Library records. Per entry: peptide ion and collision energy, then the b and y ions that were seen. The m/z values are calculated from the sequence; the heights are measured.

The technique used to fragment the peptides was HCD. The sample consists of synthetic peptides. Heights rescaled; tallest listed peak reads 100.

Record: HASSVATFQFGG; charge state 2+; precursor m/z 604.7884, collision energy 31
133.061; 17 [y2]
209.103; 21 [b2]
277.140; 6 [b6^2+]
280.129; 68 [y3]
296.135; 4 [b3]
327.664; 17 [b7^2+]
383.167; 5 [b4]
401.198; 14 [b8^2+]
408.188; 9 [y4]
465.227; 5 [b9^2+]
482.236; 24 [b5]
538.762; 20 [b10^2+]
553.273; 52 [b6]
555.256; 5 [y5]
654.321; 91 [b7]
801.389; 36 [b8]
929.448; 100 [b9]

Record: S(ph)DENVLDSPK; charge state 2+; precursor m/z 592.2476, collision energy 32
147.113; 14 [y1]
244.166; 40 [y2]
283.033; 3 [b2]
331.198; 49 [y3]
412.075; 5 [b3]
446.225; 41 [y4]
451.235; 21 [y8^2+]
559.309; 100 [y5]
625.187; 3 [b5]
658.377; 41 [y6]
772.420; 92 [y7]
901.463; 21 [y8]
1016.490; 8 [y9]

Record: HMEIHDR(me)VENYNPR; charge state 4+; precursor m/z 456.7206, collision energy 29
136.589; 7 [y2^2+]
175.119; 18 [y1]
269.107; 28 [b2]
272.172; 80 [y2]
275.143; 2 [y4^2+]
311.817; 6 [b7^3+]
324.650; 7 [b5^2+]
344.840; 2 [b8^3+]
382.163; 2 [b6^2+]
386.215; 38 [y3]
387.854; 21 [b9^3+]
398.149; 32 [b3]
425.868; 30 [b10^3+]
438.550; 36 [y10^3+]
467.222; 3 [b7^2+]
476.244; 13 [y11^3+]
511.233; 24 [b4]
516.756; 2 [b8^2+]
518.237; 3 [b12^3+]
531.278; 15 [y8^2+]
549.278; 18 [y4]
562.939; 15 [y13^3+]
581.277; 26 [b9^2+]
588.791; 64 [y9^2+]
638.299; 100 [b10^2+]
657.321; 42 [y10^2+]
663.321; 6 [y5]
713.863; 6 [y11^2+]
719.830; 15 [b11^2+]
778.384; 7 [y12^2+]
792.363; 2 [y6]

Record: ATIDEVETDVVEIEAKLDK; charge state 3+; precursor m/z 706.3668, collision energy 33
147.113; 25 [y1]
173.092; 66 [b2]
262.140; 20 [y2]
375.224; 21 [y3]
401.203; 14 [b4]
408.745; 2 [y7^2+]
503.319; 20 [y4]
522.800; 9 [y9^2+]
530.246; 9 [b5]
572.335; 10 [y10^2+]
574.356; 38 [y5]
680.372; 34 [y12^2+]
703.398; 58 [y6]
744.893; 46 [y13^2+]
794.427; 44 [y14^2+]
816.483; 52 [y7]
858.949; 21 [y15^2+]
916.462; 73 [y16^2+]
945.525; 94 [y8]
973.004; 18 [y17^2+]
1023.528; 2 [y18^2+]
1044.594; 100 [y9]
1143.662; 28 [y10]
1258.689; 29 [y11]
1359.737; 42 [y12]
1488.779; 22 [y13]

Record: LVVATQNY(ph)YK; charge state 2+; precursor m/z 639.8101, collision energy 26
147.113; 3 [y1]
213.160; 100 [b2]
310.176; 5 [y2]
312.228; 30 [b3]
383.265; 8 [b4]
448.681; 13 [y6^2+]
484.200; 6 [y7^2+]
484.313; 3 [b5]
533.734; 40 [y8^2+]
553.206; 5 [y3]
583.268; 4 [y9^2+]
667.249; 16 [y4]
795.307; 4 [y5]
896.355; 51 [y6]
967.392; 68 [y7]
969.444; 1 [b8]
1066.460; 84 [y8]
1165.529; 4 [y9]

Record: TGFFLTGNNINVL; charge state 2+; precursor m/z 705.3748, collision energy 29
132.102; 34 [y1]
159.076; 9 [b2]
231.170; 79 [y2]
306.145; 100 [b3]
345.213; 13 [y3]
453.213; 58 [b4]
566.297; 64 [b5]
667.345; 35 [b6]
743.405; 8 [y7]
838.409; 15 [b8]
844.452; 11 [y8]
952.452; 84 [b9]
957.536; 6 [y9]
1065.536; 67 [b10]
1179.579; 66 [b11]
1278.648; 11 [b12]

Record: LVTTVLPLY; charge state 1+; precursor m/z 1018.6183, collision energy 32
182.081; 1 [y1]
213.160; 39 [b2]
295.165; 20 [y2]
314.207; 34 [b3]
392.218; 100 [y3]
415.255; 86 [b4]
505.302; 50 [y4]
514.324; 49 [b5]
627.408; 9 [b6]
724.460; 4 [b7]

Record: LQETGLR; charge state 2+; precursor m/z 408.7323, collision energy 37
175.119; 74 [y1]
223.640; 3 [y4^2+]
242.150; 17 [b2]
288.203; 11 [y2]
345.224; 35 [y3]
371.193; 2 [b3]
446.272; 82 [y4]
575.315; 100 [y5]
703.373; 27 [y6]